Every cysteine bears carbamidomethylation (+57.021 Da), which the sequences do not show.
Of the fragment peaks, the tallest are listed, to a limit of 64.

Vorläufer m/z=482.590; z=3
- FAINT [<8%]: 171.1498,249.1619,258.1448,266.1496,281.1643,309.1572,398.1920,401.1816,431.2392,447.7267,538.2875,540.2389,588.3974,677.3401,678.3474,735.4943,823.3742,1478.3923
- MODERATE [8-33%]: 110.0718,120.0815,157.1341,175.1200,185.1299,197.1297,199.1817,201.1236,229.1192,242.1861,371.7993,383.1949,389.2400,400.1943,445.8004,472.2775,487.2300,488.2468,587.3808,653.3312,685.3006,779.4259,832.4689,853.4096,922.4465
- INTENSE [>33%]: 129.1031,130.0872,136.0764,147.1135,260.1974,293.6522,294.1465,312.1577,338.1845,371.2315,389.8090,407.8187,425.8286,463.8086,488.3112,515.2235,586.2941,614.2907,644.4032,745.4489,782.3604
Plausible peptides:
* DERNVSTGVVELK, probability 90%
Modified residues: none | Formula: C60H104N18O23 | Matched intensity: 39% | From protein: Synaptotagmin-12 (SYT12, Q8IV01) | Protein positions: 245-257 | Species: Homo sapiens | Measured neutral mass: 1444.748 Da
Fragment matches:
m/z 129.10: y1-H2O
m/z 130.09: y1-NH3
m/z 147.11: y1
m/z 242.19: y2-H2O
m/z 258.14: internal-TGV
m/z 260.20: y2
m/z 371.23: y3-H2O
m/z 389.24: y3
m/z 400.19: internal-ERN
m/z 401.18: b3
m/z 487.23: a4
m/z 488.31: y4
m/z 515.22: b4
m/z 586.29: a5
m/z 587.38: y5
m/z 614.29: b5
m/z 644.40: y6
m/z 745.45: y7
m/z 832.47: y8

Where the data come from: The origin of the sample is Homo sapiens. MS2 fragmentation method: HCD.